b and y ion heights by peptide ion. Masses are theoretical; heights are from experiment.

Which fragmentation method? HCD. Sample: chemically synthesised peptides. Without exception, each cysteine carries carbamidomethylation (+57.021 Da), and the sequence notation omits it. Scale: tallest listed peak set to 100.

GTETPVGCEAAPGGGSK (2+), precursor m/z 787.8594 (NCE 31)
502.262|100 [y6]
990.431|50 [y11]
1186.552|49 [y13]
593.780|43 [y13++]
644.336|19 [y8]
573.299|17 [y7]
159.076|12 [b2]
1089.499|12 [y12]
389.167|11 [b4]
288.119|10 [b3]
773.379|10 [y9]
933.409|9 [y10]
147.113|5 [y1]
405.209|5 [y5]
291.166|3 [y3]
1287.600|3 [y14]
234.145|2 [y2]
348.188|2 [y4]
486.219|2 [b5]
545.253|2 [y12++]
585.288|2 [b6]

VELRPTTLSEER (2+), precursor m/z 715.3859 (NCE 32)
601.330|100 [y10++]
932.468|41 [y8]
304.162|29 [y2]
1126.610|24 [b10]
175.119|18 [y1]
229.118|12 [b2]
498.303|12 [b4]
1255.653|12 [b11]

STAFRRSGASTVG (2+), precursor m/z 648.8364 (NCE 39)
189.087|100 [b2]
175.108|97 [y2]
734.379|37 [y8]
561.786|32 [b11++]
890.480|30 [y9]
260.124|28 [b3]
511.262|24 [b10++]
563.294|23 [b5]
360.201|21 [b6++]
1021.517|18 [b10]
445.744|17 [y9++]
403.717|16 [b7++]
611.320|14 [b12++]
432.228|13 [b8++]
605.320|13 [y12++]
554.797|12 [y11++]
467.746|11 [b9++]
519.278|11 [y10++]
276.155|8 [y3]

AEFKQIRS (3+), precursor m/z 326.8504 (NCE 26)
503.294|100 [y4]
389.732|49 [y6++]
375.235|36 [y3]
631.389|30 [y5]
316.198|28 [y5++]
201.087|16 [b2]
262.151|13 [y2]
454.253|9 [y7++]

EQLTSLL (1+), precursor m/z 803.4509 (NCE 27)
258.108|100 [b2]
371.193|64 [b3]
672.356|31 [b6]
546.350|24 [y5]
472.240|22 [b4]
559.272|21 [b5]
245.186|19 [y2]
433.266|19 [y4]

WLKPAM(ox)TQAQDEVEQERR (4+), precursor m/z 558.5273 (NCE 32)
630.302|100 [y10++]
744.856|34 [y12++]
594.784|29 [y9++]
601.948|26 [y15+++]
644.646|22 [y16+++]
902.418|21 [y15++]
530.755|20 [y8++]
473.241|18 [y7++]
694.332|18 [y11++]
686.330|13 [b17+++]
408.720|8 [y6++]
166.114|7 [y2++]
331.220|7 [y2]
175.119|5 [y1]
300.171|5 [b2]
422.723|5 [b7++]
853.892|5 [y14++]
682.341|4 [y17+++]
818.373|4 [y13++]
294.664|3 [y4++]
743.391|3 [b6]
822.390|3 [b14++]
359.186|2 [y5++]
588.321|2 [y4]
717.364|2 [y5]
844.439|2 [b7]
372.199|1 [b6++]
945.475|1 [y7]

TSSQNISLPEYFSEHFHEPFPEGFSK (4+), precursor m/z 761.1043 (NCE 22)
737.665|100 [y18+++]
1105.995|70 [y18++]
804.371|40 [y20+++]
951.777|33 [y24+++]
842.065|17 [y21+++]
880.080|17 [y22+++]
1206.053|17 [y20++]
775.360|13 [y19+++]
911.415|13 [y15++]
189.087|10 [b2]
454.729|10 [y8++]
631.305|10 [b6]
831.421|10 [b8]
908.451|10 [y8]
992.947|10 [y16++]
664.330|7 [y6]
711.989|7 [b18+++]
718.337|7 [b7]
793.362|7 [b20+++]
837.881|7 [y14++]
922.766|7 [y23+++]
1067.479|7 [b18++]
662.300|3 [y16+++]
1057.468|3 [y17++]
1162.537|3 [y19++]

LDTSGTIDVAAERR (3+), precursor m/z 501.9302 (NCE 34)
638.336|100 [y12++]
351.206|61 [y6++]
695.850|56 [y13++]
587.812|53 [y11++]
544.296|45 [y10++]
229.118|32 [b2]
175.119|21 [y1]
331.220|14 [y2]
515.786|11 [y9++]
465.262|9 [y8++]
701.405|9 [y6]
408.720|8 [y7++]
602.337|6 [y5]
816.432|5 [y7]
330.166|4 [b3]
166.114|3 [y2++]
301.672|3 [y5++]
531.300|3 [y4]
460.263|2 [y3]
474.219|2 [b5]
575.267|2 [b6]
929.516|2 [y8]
665.336|1 [b13++]